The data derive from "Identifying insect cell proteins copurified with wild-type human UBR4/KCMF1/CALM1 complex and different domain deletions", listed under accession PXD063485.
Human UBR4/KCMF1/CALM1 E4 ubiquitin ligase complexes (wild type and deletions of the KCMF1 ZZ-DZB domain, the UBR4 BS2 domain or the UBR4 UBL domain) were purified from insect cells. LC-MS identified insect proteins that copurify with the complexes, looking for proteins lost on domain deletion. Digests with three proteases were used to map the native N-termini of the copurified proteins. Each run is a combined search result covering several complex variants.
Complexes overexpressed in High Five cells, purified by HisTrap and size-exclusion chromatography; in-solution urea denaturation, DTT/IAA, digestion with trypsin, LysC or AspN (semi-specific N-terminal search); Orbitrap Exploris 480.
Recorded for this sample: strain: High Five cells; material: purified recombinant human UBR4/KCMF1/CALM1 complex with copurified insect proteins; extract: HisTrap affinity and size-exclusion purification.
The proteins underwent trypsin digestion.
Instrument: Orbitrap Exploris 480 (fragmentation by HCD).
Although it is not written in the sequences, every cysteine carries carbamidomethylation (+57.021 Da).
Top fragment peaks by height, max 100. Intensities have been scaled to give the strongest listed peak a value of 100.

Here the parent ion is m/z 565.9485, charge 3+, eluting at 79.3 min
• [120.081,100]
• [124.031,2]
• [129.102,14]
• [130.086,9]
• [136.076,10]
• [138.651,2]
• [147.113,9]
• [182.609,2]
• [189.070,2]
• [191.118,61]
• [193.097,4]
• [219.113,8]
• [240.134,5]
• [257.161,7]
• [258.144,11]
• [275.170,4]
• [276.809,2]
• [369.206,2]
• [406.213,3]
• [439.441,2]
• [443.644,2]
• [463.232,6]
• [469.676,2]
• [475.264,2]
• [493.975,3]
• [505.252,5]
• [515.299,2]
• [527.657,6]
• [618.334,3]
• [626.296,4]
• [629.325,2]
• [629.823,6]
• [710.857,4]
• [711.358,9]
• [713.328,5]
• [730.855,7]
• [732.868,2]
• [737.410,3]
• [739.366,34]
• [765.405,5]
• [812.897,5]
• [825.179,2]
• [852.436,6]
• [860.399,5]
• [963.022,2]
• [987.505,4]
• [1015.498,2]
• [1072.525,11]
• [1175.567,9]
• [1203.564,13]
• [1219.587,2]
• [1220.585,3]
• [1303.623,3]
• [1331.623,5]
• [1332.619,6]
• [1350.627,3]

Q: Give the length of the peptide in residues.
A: It contains 14 residues.

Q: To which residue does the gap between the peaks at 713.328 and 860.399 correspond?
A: Here the gap is 147.071, a match for phenylalanine (F) with its residue mass of 147.068.

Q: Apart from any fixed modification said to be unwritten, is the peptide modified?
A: None.

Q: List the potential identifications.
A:
#1 AFGYQRIFSYGMQK: 0.99

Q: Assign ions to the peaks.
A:
ion	m/z
F immonium	120.08
a2	191.12
y12²⁺	739.37
y1-H2O	129.10
y2-NH3	258.14
Y immonium	136.08
y1-NH3	130.09
y1	147.11
b2	219.11
y12-NH3²⁺	730.86
y2-H2O	257.16
y4	463.23
y6	713.33
y13²⁺	812.90
internal GYQR	505.25
y7	860.40
y5	626.30
y11²⁺	710.86
y2	275.17
y3	406.21
internal GM	189.07
y10²⁺	629.33

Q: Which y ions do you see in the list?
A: y1, y2, y3, y4, y5, y6, y7, y10, y11, y12 and y13.

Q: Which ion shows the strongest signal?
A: m/z 120.081, ion F immonium, the immonium ion of phenylalanine.